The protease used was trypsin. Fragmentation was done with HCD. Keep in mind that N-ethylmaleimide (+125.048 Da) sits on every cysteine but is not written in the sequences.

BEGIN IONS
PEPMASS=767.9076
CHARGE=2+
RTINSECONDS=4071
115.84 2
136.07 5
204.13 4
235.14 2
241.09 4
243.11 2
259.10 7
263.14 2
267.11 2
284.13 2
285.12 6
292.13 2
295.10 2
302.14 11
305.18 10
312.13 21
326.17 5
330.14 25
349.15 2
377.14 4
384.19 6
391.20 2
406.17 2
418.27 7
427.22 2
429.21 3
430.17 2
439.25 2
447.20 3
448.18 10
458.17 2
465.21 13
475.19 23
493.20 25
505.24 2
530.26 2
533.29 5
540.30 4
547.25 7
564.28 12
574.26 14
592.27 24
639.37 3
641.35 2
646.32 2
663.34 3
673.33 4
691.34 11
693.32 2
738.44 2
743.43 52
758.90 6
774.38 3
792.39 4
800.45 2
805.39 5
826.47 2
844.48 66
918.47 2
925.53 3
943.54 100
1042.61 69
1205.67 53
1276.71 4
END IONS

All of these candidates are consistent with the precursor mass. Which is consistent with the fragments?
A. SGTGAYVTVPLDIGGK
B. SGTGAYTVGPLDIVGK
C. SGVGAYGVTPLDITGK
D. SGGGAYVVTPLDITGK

The answer is D. Matched b and y ions: 1 for A, 1 for B, 10 for C and 16 for D.

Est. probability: 99%
Peaks accounted for:
136.07 → imm(Y)
204.13 → y2
235.14 → int(YV-CO)
241.09 → b4-H2O
243.11 → int(GGGA)
259.10 → b4
263.14 → int(YV)
292.13 → int(GAY)
302.14 → a5
305.18 → y3
312.13 → b5-H2O
326.17 → int(PLD)
330.14 → b5
349.15 → int(GGAY)
391.20 → int(GAYV)
418.27 → y4
427.22 → int(TPLD)
439.25 → int(PLDI)
465.21 → a6
475.19 → b6-H2O
493.20 → b6
533.29 → y5
540.30 → int(PLDIT)
564.28 → a7
574.26 → b7-H2O
592.27 → b7
663.34 → a8
673.33 → b8-H2O
691.34 → b8
743.43 → y7
758.90 → precursor-H2O 2+
774.38 → b9-H2O
792.39 → b9
826.47 → y8-H2O
844.48 → y8
925.53 → y9-H2O
943.54 → y9
1042.61 → y10
1205.67 → y11
1276.71 → y12